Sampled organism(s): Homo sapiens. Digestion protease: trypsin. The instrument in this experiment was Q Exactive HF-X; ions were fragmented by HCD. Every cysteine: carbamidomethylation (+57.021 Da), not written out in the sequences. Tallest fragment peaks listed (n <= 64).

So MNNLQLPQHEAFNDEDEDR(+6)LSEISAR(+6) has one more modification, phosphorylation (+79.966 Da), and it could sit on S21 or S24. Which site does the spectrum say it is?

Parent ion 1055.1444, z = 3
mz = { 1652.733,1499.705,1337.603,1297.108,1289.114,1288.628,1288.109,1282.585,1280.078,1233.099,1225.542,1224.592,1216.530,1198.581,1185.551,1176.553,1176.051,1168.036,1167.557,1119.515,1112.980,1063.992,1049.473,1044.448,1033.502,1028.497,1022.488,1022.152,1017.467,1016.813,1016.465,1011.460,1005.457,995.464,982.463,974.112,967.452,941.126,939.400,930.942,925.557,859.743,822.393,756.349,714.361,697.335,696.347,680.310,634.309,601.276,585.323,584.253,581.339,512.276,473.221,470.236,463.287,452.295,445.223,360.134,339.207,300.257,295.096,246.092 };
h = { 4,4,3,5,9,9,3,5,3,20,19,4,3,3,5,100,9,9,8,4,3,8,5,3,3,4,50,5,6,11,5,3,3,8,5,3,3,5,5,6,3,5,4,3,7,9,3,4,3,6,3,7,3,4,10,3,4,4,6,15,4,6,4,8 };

The site of modification is S21; the peptide is MNNLQLPQHEAFNDEDEDR(+6)LS(ph)EISAR(+6). A modification at S21 accounts for y3 at 339.207, y4 at 452.295 and y5 at 581.339, whereas one at S24 does not.

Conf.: 99%
Peak assignments: y20-98^2+ 1176.553; prec-98^3+ 1022.488; y21-98^2+ 1233.099; y20^2+ 1225.542; b3 360.134; b4 473.221; b6-17 697.335; b2 246.092; y17-98^2+ 995.464; y18-98^2+ 1063.992; b6 714.361; b5-17 584.253; b5 601.276; y16-98^2+ 930.942; a4 445.223; prec-17^3+ 1049.473; y22-98^2+ 1297.108; y8-98^2+ 463.287; y4 452.295; y3 339.207; b14 1652.733; y8^2+ 512.276; y10^2+ 634.309; y25^3+ 1011.460; y17^2+ 1044.448; b6-18 696.347; y5 581.339; y22-17^2+ 1337.603; y12^2+ 756.349; y18^2+ 1112.980; y10-98^2+ 585.323; y8-98 925.557; y20-18^2+ 1216.530; internal NNLQ 470.236